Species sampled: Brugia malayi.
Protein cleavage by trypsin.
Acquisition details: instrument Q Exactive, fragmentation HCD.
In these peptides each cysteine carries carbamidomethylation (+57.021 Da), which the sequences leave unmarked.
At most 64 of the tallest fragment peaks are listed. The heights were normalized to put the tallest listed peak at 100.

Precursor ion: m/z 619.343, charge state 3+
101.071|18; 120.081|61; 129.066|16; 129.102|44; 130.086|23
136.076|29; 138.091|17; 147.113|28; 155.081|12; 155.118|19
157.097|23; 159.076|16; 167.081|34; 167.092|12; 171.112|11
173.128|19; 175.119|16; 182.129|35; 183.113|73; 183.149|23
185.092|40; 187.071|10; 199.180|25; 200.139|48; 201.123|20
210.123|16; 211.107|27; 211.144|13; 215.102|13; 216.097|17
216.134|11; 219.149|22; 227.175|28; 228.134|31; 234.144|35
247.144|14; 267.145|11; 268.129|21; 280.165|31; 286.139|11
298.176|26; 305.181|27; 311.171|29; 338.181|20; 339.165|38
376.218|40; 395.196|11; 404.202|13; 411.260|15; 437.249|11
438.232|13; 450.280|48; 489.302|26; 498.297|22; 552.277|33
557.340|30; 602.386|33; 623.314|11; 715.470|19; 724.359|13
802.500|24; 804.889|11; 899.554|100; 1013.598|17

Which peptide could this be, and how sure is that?
* QVGAVDATTNPSILLAASK, probability 0.99

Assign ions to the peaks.
a1 101.071 | int. GA 129.066 | y1-H2O 129.102 | y1-NH3 130.086 | y1 147.113 | int. VG 157.097 | int. AS 159.076 | int. PS-H2O 167.081 | int. AV 171.112 | int. SI-CO 173.128 | int. SI-H2O 183.113 | int. PS 185.092 | int. DA 187.071 | int. IL-CO 199.180 | a2 200.139 | int. SI 201.123 | b2-H2O 210.123 | b2-NH3 211.107 | int. VD 215.102 | int. TN 216.097 | y2-H2O 216.134 | int. IL 227.175 | b2 228.134 | y2 234.144 | b3-H2O 267.145 | b3-NH3 268.129 | int. PSI-H2O 280.165 | int. AVD 286.139 | int. PSI 298.176 | y3 305.181 | b4-H2O 338.181 | b4-NH3 339.165 | y4 376.218 | int. PSIL 411.260 | b5-H2O 437.249 | b5-NH3 438.232 | y9++ 450.280 | y5 489.302 | y10-H2O++ 498.297 | b6-H2O 552.277 | y6 602.386 | b7-H2O 623.314 | y7 715.470 | b8-H2O 724.359 | y8 802.500 | y9 899.554 | y10 1013.598